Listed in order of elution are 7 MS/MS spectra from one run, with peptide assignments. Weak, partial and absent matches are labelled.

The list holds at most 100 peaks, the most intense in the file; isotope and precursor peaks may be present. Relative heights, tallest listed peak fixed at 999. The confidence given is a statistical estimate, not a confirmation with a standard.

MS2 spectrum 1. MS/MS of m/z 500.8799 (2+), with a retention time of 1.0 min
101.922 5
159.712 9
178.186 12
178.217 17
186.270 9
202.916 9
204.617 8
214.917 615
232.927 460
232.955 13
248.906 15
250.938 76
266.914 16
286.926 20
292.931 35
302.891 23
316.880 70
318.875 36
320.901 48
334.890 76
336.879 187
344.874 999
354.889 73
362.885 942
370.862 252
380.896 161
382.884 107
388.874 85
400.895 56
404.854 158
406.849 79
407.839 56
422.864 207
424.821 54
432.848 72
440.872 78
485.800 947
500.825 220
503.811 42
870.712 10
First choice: no peptide assigned

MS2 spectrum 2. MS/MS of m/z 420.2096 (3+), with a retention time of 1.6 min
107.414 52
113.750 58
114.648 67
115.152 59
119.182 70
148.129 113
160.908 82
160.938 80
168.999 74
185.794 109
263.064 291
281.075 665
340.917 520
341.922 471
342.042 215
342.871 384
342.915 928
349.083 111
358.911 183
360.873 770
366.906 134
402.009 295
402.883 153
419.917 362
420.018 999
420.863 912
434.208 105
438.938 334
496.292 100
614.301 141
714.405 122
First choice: no confident match

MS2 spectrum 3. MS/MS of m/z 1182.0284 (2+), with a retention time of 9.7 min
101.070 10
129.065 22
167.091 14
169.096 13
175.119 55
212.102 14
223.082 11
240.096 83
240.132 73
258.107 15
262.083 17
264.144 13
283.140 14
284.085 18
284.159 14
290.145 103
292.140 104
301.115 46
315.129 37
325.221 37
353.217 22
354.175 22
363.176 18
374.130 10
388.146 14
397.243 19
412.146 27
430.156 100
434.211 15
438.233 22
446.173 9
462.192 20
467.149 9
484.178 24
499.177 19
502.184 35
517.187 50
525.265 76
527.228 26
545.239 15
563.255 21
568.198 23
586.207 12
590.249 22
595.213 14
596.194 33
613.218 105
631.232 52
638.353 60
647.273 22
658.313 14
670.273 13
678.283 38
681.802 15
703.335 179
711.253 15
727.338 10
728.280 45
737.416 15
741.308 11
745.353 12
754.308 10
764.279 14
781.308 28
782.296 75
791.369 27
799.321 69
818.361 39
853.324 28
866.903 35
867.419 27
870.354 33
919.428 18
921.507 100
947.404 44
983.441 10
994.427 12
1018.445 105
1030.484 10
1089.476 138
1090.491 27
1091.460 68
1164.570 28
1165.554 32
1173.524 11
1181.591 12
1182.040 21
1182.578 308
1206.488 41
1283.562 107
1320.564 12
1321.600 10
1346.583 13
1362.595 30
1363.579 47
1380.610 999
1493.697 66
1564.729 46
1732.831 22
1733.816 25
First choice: none found

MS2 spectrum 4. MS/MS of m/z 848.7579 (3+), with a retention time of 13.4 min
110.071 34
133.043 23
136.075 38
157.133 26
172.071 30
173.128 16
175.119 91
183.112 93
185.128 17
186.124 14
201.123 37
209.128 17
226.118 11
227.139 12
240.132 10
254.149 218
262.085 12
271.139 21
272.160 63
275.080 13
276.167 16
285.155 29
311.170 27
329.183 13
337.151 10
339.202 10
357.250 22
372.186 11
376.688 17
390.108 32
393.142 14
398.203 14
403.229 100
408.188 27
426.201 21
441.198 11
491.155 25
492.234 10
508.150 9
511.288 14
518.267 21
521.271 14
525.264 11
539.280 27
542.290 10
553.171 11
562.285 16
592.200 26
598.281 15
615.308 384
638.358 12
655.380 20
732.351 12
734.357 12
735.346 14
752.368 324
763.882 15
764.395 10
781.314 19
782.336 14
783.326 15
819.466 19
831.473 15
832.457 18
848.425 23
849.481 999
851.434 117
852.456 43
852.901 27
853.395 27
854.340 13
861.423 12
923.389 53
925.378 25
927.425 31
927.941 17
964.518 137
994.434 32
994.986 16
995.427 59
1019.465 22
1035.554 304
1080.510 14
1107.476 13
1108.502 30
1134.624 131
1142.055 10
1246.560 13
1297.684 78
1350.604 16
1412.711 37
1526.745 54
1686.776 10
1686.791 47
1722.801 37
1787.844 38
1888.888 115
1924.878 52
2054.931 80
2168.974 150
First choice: unknown

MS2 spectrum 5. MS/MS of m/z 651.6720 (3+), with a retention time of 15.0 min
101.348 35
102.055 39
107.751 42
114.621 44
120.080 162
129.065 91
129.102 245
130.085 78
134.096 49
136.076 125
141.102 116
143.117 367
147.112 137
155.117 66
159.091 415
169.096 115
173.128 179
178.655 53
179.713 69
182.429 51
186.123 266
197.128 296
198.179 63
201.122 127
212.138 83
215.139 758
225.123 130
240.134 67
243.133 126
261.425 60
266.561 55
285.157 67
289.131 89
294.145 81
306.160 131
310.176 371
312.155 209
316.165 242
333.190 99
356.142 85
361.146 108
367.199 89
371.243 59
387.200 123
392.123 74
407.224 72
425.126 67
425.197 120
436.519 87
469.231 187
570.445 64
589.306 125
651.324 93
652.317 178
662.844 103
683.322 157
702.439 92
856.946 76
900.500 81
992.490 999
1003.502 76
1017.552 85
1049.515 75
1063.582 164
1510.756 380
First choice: no confident match

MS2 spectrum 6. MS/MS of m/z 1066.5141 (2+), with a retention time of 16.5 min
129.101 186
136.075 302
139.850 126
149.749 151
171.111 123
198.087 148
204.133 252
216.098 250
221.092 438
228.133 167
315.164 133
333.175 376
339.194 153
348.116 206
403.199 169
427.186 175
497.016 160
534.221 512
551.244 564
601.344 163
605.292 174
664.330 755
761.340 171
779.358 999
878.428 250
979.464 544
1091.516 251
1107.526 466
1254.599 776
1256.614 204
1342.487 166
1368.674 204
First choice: unknown

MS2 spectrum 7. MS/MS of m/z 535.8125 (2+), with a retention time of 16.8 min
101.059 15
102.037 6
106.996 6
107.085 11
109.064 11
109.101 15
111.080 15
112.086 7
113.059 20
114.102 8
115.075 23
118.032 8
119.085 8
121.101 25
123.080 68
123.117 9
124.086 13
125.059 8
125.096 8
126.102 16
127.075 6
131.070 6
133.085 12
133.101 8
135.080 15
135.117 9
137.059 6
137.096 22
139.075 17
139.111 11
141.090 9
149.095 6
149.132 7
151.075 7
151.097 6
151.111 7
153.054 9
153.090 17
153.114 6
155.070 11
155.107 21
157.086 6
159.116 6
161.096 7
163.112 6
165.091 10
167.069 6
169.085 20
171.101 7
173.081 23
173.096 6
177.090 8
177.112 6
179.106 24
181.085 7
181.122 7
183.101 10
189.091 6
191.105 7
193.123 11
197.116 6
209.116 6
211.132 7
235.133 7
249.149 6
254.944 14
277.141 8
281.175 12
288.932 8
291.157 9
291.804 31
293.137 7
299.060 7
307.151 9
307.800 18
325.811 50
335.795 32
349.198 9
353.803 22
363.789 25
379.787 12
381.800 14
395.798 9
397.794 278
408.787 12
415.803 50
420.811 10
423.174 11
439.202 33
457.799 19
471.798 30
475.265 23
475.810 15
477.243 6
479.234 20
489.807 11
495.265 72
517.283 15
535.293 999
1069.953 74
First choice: no confident match

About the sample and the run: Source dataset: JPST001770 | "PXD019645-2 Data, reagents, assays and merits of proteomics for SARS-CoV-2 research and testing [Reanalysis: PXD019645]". The proteins had been digested by trypsin. Mass spectrometer: Orbitrap Fusion Lumos.